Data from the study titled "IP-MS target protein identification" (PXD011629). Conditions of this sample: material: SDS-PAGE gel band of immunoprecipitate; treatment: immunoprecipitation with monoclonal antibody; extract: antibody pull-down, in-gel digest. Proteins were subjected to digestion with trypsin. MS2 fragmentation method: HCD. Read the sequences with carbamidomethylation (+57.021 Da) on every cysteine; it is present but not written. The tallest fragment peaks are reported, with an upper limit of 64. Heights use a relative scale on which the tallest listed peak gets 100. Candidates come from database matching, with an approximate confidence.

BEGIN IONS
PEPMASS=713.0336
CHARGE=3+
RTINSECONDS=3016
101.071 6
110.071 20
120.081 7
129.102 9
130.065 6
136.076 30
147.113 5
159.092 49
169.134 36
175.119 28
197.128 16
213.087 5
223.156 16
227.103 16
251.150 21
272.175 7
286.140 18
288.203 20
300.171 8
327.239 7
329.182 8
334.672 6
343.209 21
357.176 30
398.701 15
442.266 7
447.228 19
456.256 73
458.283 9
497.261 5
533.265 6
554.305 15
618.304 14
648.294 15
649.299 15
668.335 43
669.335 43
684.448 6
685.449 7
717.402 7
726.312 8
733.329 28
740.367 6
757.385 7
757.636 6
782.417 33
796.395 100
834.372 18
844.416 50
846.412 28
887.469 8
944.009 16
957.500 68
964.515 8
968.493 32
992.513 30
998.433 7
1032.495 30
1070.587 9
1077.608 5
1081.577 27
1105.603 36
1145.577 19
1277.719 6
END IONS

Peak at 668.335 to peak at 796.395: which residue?
Taking the difference yields 128.060, in agreement with glutamine (Q), residue mass 128.059.

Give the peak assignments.
y1 +R	175.119
y3 +PA	343.209
y5 +QM(ox)	618.304
y6 +D	733.329
y7 +L	846.412
y8 +W	1032.495
y9 +L	1145.577
b4	456.256
b6 +PD	668.335
b6(2+)	334.672
b7 +Q	796.395
b7(2+)	398.701
b8(2+) +P	447.228
b9 +V	992.513
b10 +L	1105.603
y5-CH4SO	554.305
y6-CH4SO	669.335
y7-CH4SO	782.417
y8-CH4SO	968.493
y9-CH4SO	1081.577
a9	964.515
a10	1077.608
internal PV-CO	169.134
internal PV	197.128
internal DP	213.087
internal LW-CO	272.175
internal LW	300.171
internal LDQ	357.176
immonium Q	101.071
immonium W	159.092

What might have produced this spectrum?
RIADPDQPVLWLDQM(ox)PAR (confidence 99%)

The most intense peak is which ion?
The peak at m/z 796.395 belongs to b7, i.e. the first 7 residues (RIADPDQ), charge 1+.

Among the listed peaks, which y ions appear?
y1, y3, y5, y6, y7, y8 and y9.

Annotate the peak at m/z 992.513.
The peak at m/z 992.513 belongs to b9, i.e. the first 9 residues (RIADPDQPV), charge 1+.